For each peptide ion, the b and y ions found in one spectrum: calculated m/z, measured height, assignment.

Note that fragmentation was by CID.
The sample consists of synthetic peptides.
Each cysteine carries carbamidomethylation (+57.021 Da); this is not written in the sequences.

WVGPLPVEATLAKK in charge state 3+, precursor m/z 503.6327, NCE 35
286.155 | 8.0 b2
478.792 | 3.0 y9++
583.861 | 8.0 y11++
612.372 | 100.0 y12++
661.906 | 11.0 y13++
956.578 | 1.0 y9

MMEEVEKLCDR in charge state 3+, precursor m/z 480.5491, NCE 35
263.088 | 7.0 b2
346.181 | 1.0 y5++
392.131 | 2.0 b3
410.703 | 2.0 y6++
450.177 | 2.0 y3
460.237 | 5.0 y7++
524.758 | 10.0 y8++
563.261 | 1.0 y4
589.280 | 100.0 y9++
633.264 | 2.0 b10++
654.800 | 89.0 y10++

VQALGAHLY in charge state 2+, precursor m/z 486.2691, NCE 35
182.081 | 6.0 y1
228.134 | 38.0 b2
295.165 | 2.0 y2
299.171 | 21.0 b3
339.190 | 2.0 b7++
395.732 | 8.0 b8++
412.255 | 10.0 b4
432.224 | 5.0 y3
436.735 | 8.0 y8++
469.277 | 5.0 b5
503.261 | 3.0 y4
540.314 | 2.0 b6
560.283 | 27.0 y5
673.367 | 22.0 y6
677.373 | 4.0 b7
744.404 | 100.0 y7
790.457 | 12.0 b8
872.462 | 2.0 y8

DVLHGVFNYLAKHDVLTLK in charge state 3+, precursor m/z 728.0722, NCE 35
215.103 | 1.0 b2
233.126 | 3.0 b4++
260.197 | 1.0 y2
261.637 | 2.0 b5++
328.187 | 2.0 b3
361.245 | 4.0 y3
413.245 | 12.0 y7++
441.727 | 2.0 b8++
465.246 | 10.0 b4
474.329 | 1.0 y4
477.293 | 3.0 y8++
512.811 | 4.0 y9++
522.267 | 4.0 b5
523.259 | 4.0 b9++
569.353 | 3.0 y10++
573.397 | 9.0 y5
579.801 | 3.0 b10++
615.319 | 6.0 b11++
621.336 | 8.0 b6
650.885 | 6.0 y11++
679.367 | 6.0 b12++
688.424 | 13.0 y6
707.906 | 13.0 y12++
747.896 | 5.0 b13++
768.404 | 3.0 b7
781.440 | 19.0 y13++
805.410 | 11.0 b14++
825.483 | 27.0 y7
830.975 | 18.0 y14++
854.944 | 10.0 b15++
859.485 | 100.0 y15++
882.447 | 6.0 b8
911.486 | 12.0 b16++
928.015 | 62.0 y16++
953.578 | 14.0 y8
962.010 | 33.0 b17++
984.557 | 18.0 y17++
1018.552 | 14.0 b18++
1024.615 | 9.0 y9
1045.510 | 6.0 b9
1137.699 | 3.0 y10
1158.594 | 5.0 b10
1229.631 | 7.0 b11
1357.726 | 5.0 b12

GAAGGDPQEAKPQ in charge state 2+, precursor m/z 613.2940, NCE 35
200.103 | 2.0 b3
244.129 | 36.0 y2
257.124 | 2.0 b4
314.146 | 2.0 b5
372.224 | 26.0 y3
399.211 | 15.0 y7++
429.173 | 31.0 b6
443.261 | 15.0 y4
456.725 | 3.0 y8++
513.746 | 17.0 y10++
526.226 | 2.0 b7
540.259 | 3.0 b12++
549.265 | 49.0 y11++
572.304 | 14.0 y5
584.783 | 2.0 y12++
654.284 | 12.0 b8
700.362 | 2.0 y6
783.327 | 18.0 b9
797.415 | 100.0 y7
854.364 | 39.0 b10
912.442 | 8.0 y8
969.464 | 10.0 y9
982.459 | 61.0 b11
1026.485 | 8.0 y10
1097.522 | 1.0 y11

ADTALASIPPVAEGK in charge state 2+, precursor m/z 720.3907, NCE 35
359.156 | 2.0 b4
404.214 | 4.0 y4
472.240 | 6.0 b5
541.316 | 9.0 y11++
543.277 | 11.0 b6
600.335 | 3.0 y6
627.359 | 8.0 y13++
630.309 | 7.0 b7
684.872 | 2.0 y14++
697.388 | 100.0 y7
743.393 | 17.0 b8
810.472 | 10.0 y8
897.504 | 23.0 y9
968.541 | 12.0 y10
1036.567 | 3.0 b11
1081.625 | 2.0 y11
1107.604 | 2.0 b12
1236.647 | 4.0 b13
1293.668 | 1.0 b14

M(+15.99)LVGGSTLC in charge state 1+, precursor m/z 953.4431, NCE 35
292.133 | 5.1 y2
360.195 | 8.9 b3
393.180 | 5.1 y3
417.217 | 2.5 b4
474.238 | 11.4 b5
480.212 | 5.1 y4
537.234 | 7.6 y5
561.270 | 16.5 b6
594.255 | 78.5 y6
662.318 | 21.5 b7
693.324 | 91.2 y7
775.402 | 100.0 b8
806.408 | 2.5 y8

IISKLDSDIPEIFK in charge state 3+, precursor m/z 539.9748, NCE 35
227.175 | 6.0 b2
317.184 | 14.0 y5++
373.726 | 1.0 y6++
436.740 | 3.0 b8++
493.282 | 7.0 b9++
633.361 | 30.0 y5
696.374 | 100.0 y12++
746.445 | 2.0 y6
752.917 | 12.0 y13++
872.472 | 12.0 b8
985.556 | 4.0 b9

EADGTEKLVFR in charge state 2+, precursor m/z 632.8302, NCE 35
201.087 | 2.0 b2
316.114 | 2.0 b3
322.187 | 15.0 y2
331.721 | 1.0 y5++
373.135 | 1.0 b4
396.242 | 1.0 y6++
421.256 | 21.0 y3
422.706 | 5.0 b8++
446.766 | 4.0 y7++
474.183 | 2.0 b5
475.277 | 100.0 y8++
532.790 | 83.0 y9++
534.340 | 31.0 y4
545.774 | 1.0 b10++
568.309 | 40.0 y10++
603.226 | 4.0 b6
662.435 | 23.0 y5
731.321 | 2.0 b7
791.477 | 15.0 y6
844.405 | 5.0 b8
892.525 | 6.0 y7
943.473 | 7.0 b9
949.547 | 10.0 y8
1064.573 | 8.0 y9
1090.542 | 5.0 b10
1135.611 | 1.0 y10

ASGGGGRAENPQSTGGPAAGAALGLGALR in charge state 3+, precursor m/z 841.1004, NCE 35
288.203 | 1.0 y2
359.240 | 6.0 y3
416.262 | 18.0 y4
477.723 | 2.0 b11++
529.346 | 15.0 y5
541.752 | 6.0 b12++
543.263 | 1.0 b7
569.341 | 31.0 y13++
585.268 | 7.0 b13++
586.367 | 58.0 y6
597.851 | 10.0 y14++
614.300 | 2.0 b8
626.362 | 8.0 y15++
635.792 | 8.0 b14++
664.303 | 11.0 b15++
676.886 | 7.0 y16++
692.814 | 24.0 b16++
699.451 | 25.0 y7
720.402 | 4.0 y17++
741.340 | 4.0 b17++
743.343 | 9.0 b9
770.488 | 27.0 y8
776.859 | 35.0 b18++
812.377 | 100.0 b19++
832.958 | 27.0 y19++
857.386 | 26.0 b10
876.406 | 12.0 b21++
889.979 | 10.0 y20++
898.547 | 91.0 y10
911.925 | 31.0 b22++
954.439 | 4.0 b11
968.467 | 62.0 b23++
969.584 | 42.0 y11
996.978 | 19.0 b24++
1040.621 | 3.0 y12
1053.520 | 27.0 b25++
1082.497 | 26.0 b12
1096.580 | 1.0 y24++
1117.549 | 9.0 b27++
1137.674 | 21.0 y13
1153.602 | 1.0 y26++
1169.529 | 5.0 b13
1174.091 | 11.0 b28++
1182.112 | 3.0 y27++
1194.695 | 11.0 y14
1251.717 | 16.0 y15
1270.577 | 4.0 b14
1327.599 | 8.0 b15
1352.765 | 6.0 y16
1384.620 | 12.0 b16
1439.797 | 4.0 y17

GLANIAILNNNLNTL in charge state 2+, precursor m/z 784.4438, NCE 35
233.150 | 2.0 y2
347.193 | 3.0 y3
356.193 | 4.0 b4
460.277 | 2.0 y4
469.277 | 17.0 b5
540.314 | 19.0 b6
574.320 | 4.0 y5
653.398 | 97.0 b7
688.362 | 11.0 y6
766.482 | 100.0 b8
802.405 | 28.0 y7
880.525 | 12.0 b9
915.489 | 99.0 y8
994.568 | 6.0 b10
1028.573 | 35.0 y9
1099.611 | 29.0 y10
1108.611 | 6.0 b11
1212.695 | 8.0 y11
1221.695 | 17.0 b12
1326.738 | 4.0 y12
1335.738 | 11.0 b13

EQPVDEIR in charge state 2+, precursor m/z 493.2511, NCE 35
175.119 | 5.0 y1
258.108 | 12.0 b2
288.203 | 8.0 y2
355.161 | 2.0 b3
364.701 | 100.0 y6++
417.246 | 8.0 y3
532.273 | 25.0 y4
631.341 | 2.0 y5
698.299 | 1.0 b6
728.394 | 57.0 y6

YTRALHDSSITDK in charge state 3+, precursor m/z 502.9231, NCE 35
147.113 | 5.6 y1
211.113 | 1.1 b3++
246.632 | 1.1 b4++
262.140 | 7.9 y2
265.118 | 1.1 b2
303.174 | 4.5 b5++
325.671 | 2.2 y6++
363.187 | 13.5 y3
371.703 | 100.0 b6++
383.185 | 2.2 y7++
421.219 | 6.7 b3
429.217 | 80.9 b7++
451.714 | 20.2 y8++
472.733 | 36.0 b8++
476.271 | 15.7 y4
492.257 | 7.9 b4
508.256 | 2.2 y9++
516.249 | 13.5 b9++
543.775 | 2.2 y10++
563.304 | 23.6 y5
572.791 | 13.5 b10++
605.341 | 29.2 b5
621.826 | 6.7 y11++
623.315 | 13.5 b11++
650.336 | 43.8 y6
672.349 | 31.5 y12++
680.828 | 89.9 b12++
742.399 | 9.0 b6
765.362 | 56.2 y7
857.426 | 9.0 b7
902.421 | 3.4 y8